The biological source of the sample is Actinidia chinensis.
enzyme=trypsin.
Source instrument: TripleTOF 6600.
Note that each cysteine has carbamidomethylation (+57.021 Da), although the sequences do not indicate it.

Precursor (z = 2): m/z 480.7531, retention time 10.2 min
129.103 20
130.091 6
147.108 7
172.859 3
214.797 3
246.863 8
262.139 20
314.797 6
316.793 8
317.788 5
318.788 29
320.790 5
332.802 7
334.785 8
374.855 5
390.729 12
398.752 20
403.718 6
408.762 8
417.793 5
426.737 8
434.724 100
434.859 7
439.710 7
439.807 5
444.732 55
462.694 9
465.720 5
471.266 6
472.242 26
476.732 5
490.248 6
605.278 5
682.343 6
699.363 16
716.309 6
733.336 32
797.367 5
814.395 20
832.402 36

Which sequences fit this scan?
KVQDVEDK
Probability correct: 0.99

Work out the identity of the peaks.
y7 (832.40), y6 (733.34), precursor-NH3^2 (472.24), y2 (262.14), y1-H2O (129.10), b7 (814.40), b6 (699.36), b6-NH3 (682.34), y6-NH3 (716.31), y4 (490.25), y5 (605.28), b7-NH3 (797.37)